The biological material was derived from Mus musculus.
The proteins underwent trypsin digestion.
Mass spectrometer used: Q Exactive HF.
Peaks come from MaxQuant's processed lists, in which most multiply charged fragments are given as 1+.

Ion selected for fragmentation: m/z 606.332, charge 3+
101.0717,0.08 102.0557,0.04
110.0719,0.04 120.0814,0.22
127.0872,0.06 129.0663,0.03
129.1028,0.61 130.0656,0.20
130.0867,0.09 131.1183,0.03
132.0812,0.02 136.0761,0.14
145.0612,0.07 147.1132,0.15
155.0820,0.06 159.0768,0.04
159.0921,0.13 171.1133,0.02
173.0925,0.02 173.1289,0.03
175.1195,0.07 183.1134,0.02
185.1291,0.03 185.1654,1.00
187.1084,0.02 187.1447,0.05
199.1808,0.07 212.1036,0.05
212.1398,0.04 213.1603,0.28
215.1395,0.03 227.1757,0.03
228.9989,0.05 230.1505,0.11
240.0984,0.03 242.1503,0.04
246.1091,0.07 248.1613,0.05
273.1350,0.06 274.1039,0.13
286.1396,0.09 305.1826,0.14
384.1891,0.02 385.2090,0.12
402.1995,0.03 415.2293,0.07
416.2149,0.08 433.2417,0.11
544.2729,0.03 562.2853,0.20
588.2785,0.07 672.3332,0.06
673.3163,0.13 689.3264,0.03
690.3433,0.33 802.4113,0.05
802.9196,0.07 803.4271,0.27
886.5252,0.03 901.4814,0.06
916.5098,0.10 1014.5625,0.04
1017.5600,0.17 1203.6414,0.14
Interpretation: VLD(cam)TKWTLLQEQGTK
Confidence: leaning, 75%
Other contenders: VLDTK(cam)WTLLQEQGTK [doubtful, 15%]
Same sequence; the site is what is uncertain.
Measured neutral mass: 1815.974 Da
Matched peaks (first sequence): a2 at 185.1654, y1-H2O at 129.1028, y6 at 690.3433, b2 at 213.1603, y7 at 803.4271, y5 at 562.2853, y9 at 1017.5600, y1 at 147.1132, y3 at 305.1826, y10 at 1203.6414, imm. W at 159.0921, y6-NH3 at 673.3163, int. D(cam)T at 274.1039, b3 at 385.2090, y2-H2O at 230.1505, y4 at 433.2417, y8 at 916.5098, y1-NH3 at 130.0867, int. LD(cam) at 286.1396, imm. Q at 101.0717, y4-NH3 at 416.2149, int. D(cam)T-CO at 246.1091, y13++ at 802.9196, int. D(cam)TKW at 588.2785, int. LL-CO at 199.1808, y4-H2O at 415.2293, y6-H2O at 672.3332, b7 at 901.4814, y5-NH3++ at 273.1350, y2 at 248.1613, int. TL-CO at 187.1447, imm. E at 102.0557, int. LQ at 242.1503, b8 at 1014.5625, int. GT at 159.0768, int. TL at 215.1395, y5-H2O at 544.2729, int. D(cam)TK at 402.1995, int. LL at 227.1757, int. D(cam)TK-H2O at 384.1891